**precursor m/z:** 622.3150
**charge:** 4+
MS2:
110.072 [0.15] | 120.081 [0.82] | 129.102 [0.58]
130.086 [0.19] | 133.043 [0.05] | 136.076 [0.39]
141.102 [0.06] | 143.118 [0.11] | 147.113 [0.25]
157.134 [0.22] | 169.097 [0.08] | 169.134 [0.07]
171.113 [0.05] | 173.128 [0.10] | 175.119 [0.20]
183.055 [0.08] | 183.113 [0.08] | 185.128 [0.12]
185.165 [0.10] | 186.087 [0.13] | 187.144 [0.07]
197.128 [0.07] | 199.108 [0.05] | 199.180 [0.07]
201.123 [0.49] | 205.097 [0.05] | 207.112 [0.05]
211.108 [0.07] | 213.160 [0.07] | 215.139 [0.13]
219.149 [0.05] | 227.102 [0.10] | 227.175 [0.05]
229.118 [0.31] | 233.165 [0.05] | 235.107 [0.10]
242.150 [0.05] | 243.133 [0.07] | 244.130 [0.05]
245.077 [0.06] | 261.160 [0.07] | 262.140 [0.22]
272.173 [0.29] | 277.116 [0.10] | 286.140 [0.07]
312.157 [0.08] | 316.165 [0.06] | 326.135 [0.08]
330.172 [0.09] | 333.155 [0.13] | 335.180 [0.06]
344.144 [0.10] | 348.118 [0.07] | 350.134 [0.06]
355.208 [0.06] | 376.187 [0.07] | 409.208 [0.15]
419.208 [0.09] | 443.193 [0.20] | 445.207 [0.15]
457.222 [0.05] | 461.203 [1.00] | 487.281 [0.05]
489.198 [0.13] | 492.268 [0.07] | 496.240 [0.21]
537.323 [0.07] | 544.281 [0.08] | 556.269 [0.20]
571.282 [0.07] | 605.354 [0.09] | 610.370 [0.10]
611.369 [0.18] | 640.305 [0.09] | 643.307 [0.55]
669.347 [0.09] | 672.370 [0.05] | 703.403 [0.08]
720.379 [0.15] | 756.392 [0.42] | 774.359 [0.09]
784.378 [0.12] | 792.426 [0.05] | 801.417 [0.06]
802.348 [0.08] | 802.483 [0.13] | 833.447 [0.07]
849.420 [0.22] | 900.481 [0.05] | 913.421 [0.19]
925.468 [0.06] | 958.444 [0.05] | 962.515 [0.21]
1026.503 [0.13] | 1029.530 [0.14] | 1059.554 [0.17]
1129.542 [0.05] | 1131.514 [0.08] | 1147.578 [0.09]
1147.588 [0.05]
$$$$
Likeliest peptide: VEDLKPAFEVFGQIEDIHM[Oxidation]PR [near certain, 99%]
Monoisotopic mass: 2485.2311 Da
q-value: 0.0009
Neutral mass: 2485.231 Da
Fragment matches: 110.072 = imm(H) | 120.081 = imm(F) | 175.119 = y1+ | 201.123 = a2+ | 211.108 = b2-H2O+ | 229.118 = b2+ | 272.173 = y2+ | 316.165 = internal PAF | 326.135 = b3-H2O+ | 333.155 = internal FGQ | 335.180 = y5++ | 344.144 = b3+ | 355.208 = y3-CH4SO+ | 376.187 = internal FEV | 419.208 = y3+ | 445.207 = internal PAFE | 457.222 = b4+ | 492.268 = y4-CH4SO+ | 544.281 = internal PAFEV | 556.269 = y4+ | 605.354 = y5-CH4SO+ | 669.347 = y5+ | 720.379 = y6-CH4SO+ | 784.378 = y6+ | 849.420 = y7-CH4SO+ | 900.481 = b8+ | 913.421 = y7+ | 1026.503 = y8+ | 1029.530 = b9+ | 1147.578 = b20-H2O++ | 1147.588 = y10-CH4SO+

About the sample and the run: Species listed for the study: Spodoptera frugiperda and Trichoplusia ni. Experimental condition: strain: Sf21; material: cells; extract: tryptic peptides, high pH reversed-phase prefractionated; method: MaxQuant Andromeda peak list, HCD FTMS. For digestion, trypsin was used. Fragments with a clear isotope pattern were recalculated as singly charged ions.